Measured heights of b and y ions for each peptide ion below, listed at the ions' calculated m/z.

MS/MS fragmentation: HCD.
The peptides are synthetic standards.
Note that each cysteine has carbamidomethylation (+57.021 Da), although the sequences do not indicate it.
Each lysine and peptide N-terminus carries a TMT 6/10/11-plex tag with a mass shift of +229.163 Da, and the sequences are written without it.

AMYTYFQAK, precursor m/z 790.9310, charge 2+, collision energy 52
859.422 = 2 <b5>
696.359 = 9 <b4>
595.311 = 23 <b3>
575.371 = 1 <y3>
447.313 = 7 <y2>
432.248 = 54 <b2>
376.276 = 12 <y1>
301.207 = 100 <b1>

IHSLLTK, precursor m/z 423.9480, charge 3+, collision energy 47
590.407 = 9 <y3>
567.345 = 11 <b3>
480.313 = 34 <b2>
477.323 = 36 <y2>
376.276 = 32 <y1>
343.254 = 100 <b1>
284.176 = 21 <b3++>
240.660 = 59 <b2++>

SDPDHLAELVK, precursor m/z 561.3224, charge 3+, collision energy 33
901.592 = 12 <y6>
894.452 = 1 <b6>
788.508 = 68 <y5>
781.368 = 17 <b5>
717.471 = 35 <y4>
653.846 = 1 <b10++>
644.309 = 70 <b4>
625.869 = 5 <y9++>
604.311 = 8 <b9++>
588.428 = 31 <y3>
547.769 = 36 <b8++>
519.829 = 6 <y7++>
483.248 = 30 <b7++>
475.344 = 40 <y2>
447.730 = 38 <b6++>
432.229 = 54 <b2>
391.188 = 100 <b5++>
376.276 = 38 <y1>